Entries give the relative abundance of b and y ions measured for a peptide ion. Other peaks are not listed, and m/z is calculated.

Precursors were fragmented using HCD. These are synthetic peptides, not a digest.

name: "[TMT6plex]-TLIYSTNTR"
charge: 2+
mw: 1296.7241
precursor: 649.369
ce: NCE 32
mz: [175.119,276.167,331.218,390.210,444.302,491.257,557.386,578.289,720.449,741.353,807.481,854.437,908.529,967.521,1022.572,1123.620]
rel_int: [66,13,80,6,80,8,100,25,57,68,32,51,20,60,21,19]
assignment: ["y1","y2","b1","y3","b2","y4","b3","y5","b4","y6","b5","y7","b6","y8","b7","b8"]

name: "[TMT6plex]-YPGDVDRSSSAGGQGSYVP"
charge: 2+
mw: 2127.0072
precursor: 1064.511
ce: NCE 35
mz: [116.071,215.139,393.234,490.286,547.308,603.801,647.317,662.335,682.836,711.347,739.857,761.403,803.887,832.397,875.913,876.430,957.445,1006.979,1032.531,1252.592,1364.664,1367.619,1421.686,1466.687,1478.707,1735.788]
rel_int: [16,7,100,2,2,1,1,33,2,3,3,4,11,15,80,64,83,34,1,15,1,1,1,11,2,15]
assignment: ["y1","y2","b1","b2","b3","b9++","b10++","b4","b11++","b12++","b13++","b5","b14++","b15++","b16++","b6","b17++","b18++","b7","y13","b11","y14","b12","y15","b13","y18"]

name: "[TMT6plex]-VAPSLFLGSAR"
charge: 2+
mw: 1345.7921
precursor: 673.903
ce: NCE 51
mz: [175.119,246.156,329.239,333.188,390.210,400.276,474.269,497.328,503.294,584.361,650.362,697.445,763.446,844.513,850.478,947.531,1018.568]
rel_int: [72,12,100,7,12,65,2,5,9,58,7,27,5,7,6,7,4]
assignment: ["y1","y2","b1","y3","y4","b2","y9++","b3","y5","b4","y6","b5","y7","b6","y8","y9","y10"]

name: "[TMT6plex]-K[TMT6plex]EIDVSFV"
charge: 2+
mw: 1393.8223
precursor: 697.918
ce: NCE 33
mz: [265.155,352.187,472.794,522.329,565.845,587.428,639.379,716.471,829.555,944.582,1043.650,1130.682]
rel_int: [9,1,100,28,56,2,21,2,1,6,3,4]
assignment: ["y2","y3","b4++","b5++","b6++","b1","b7++","b2","b3","b4","b5","b6"]

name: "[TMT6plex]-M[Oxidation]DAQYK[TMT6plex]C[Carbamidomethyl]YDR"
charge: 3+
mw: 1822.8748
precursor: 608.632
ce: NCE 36
mz: [175.119,290.146,377.206,453.209,485.753,492.233,567.284,606.328,613.240,631.313,666.832,686.344,691.328,724.346,825.389,970.498]
rel_int: [100,2,1,3,5,13,5,7,7,6,80,3,3,29,17,2]
assignment: ["y1","y2","b1","y3","y5++","b2","y6++","b6++","y4","y7++","y8++","b7++","b4","y9++","b9++","y5"]

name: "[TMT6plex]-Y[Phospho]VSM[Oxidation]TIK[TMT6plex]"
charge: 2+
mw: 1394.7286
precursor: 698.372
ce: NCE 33
mz: [376.276,473.200,489.360,572.268,590.407,659.300,737.443,806.336,824.475,907.383,923.543,1020.467]
rel_int: [100,48,40,30,23,13,3,6,13,5,12,7]
assignment: ["y1","b1","y2","b2","y3","b3","y4","b4","y5","b5","y6","b6"]

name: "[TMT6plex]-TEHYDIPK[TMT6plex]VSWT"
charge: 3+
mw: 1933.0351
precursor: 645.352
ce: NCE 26
mz: [299.163,306.145,380.695,393.177,438.208,460.260,473.782,492.245,494.750,530.324,543.277,597.319,721.906,760.383,771.440,814.956,849.503,875.410,907.996,946.556,988.494,1059.640,1174.667]
rel_int: [6,6,6,1,100,3,19,1,43,3,3,13,13,1,12,12,3,11,1,45,11,3,4]
assignment: ["b3++","y2","b4++","y3","b5++","b2","y6++","y4","b6++","y7++","b7++","b3","b8++","b4","b9++","b10++","y5","b5","b11++","y6","b6","y7","y8"]

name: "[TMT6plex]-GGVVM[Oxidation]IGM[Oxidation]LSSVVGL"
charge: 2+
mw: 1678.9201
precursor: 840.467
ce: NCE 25
mz: [132.102,288.192,443.282,542.350,689.385,802.469,859.491,1006.526,1119.610,1206.642,1293.674,1392.743]
rel_int: [10,45,30,70,75,100,50,85,60,25,25,40]
assignment: ["y1","y3","b3","b4","b5","b6","b7","b8","b9","b10","b11","b12"]

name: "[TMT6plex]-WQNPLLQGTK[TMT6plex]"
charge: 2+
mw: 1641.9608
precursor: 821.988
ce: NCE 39
mz: [376.276,416.250,477.323,493.316,534.345,544.308,658.351,662.403,755.404,775.488,868.488,888.572,981.572,985.624,1099.667,1109.630,1166.652,1227.726,1267.700]
rel_int: [61,100,25,2,87,85,99,54,17,40,36,8,20,56,14,10,3,8,2]
assignment: ["y1","b1","y2","y7++","y3","b2","b3","y4","b4","y5","b5","y6","b6","y7","y8","b7","b8","y9","b9"]

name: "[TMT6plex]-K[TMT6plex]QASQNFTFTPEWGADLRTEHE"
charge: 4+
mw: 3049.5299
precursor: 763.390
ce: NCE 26
mz: [148.060,285.119,392.701,514.244,558.332,607.283,631.867,682.390,720.331,755.925,770.855,806.448,899.422,919.496,922.813,968.500,1027.480,1134.078,1213.560,1439.655]
rel_int: [8,10,21,7,8,27,26,39,48,44,13,100,9,58,29,5,27,8,11,15]
assignment: ["y1","y2","y6++","y9++","b6++","y10++","b7++","b8++","y12++","b9++","y13++","b10++","y7","b12++","b20+++","b21+++","y9","b16++","y10","y12"]

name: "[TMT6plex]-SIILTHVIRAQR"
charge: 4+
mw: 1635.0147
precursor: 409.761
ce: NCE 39
mz: [175.119,293.847,317.202,322.204,327.530,371.738,374.215,430.286,440.267,490.791,543.370,547.333,643.400,656.454]
rel_int: [54,10,47,7,5,24,9,100,32,48,44,27,4,6]
assignment: ["y1","y7+++","b1","y5++","y8+++","y6++","y3","b2","y7++","y8++","b3","y9++","y5","b4"]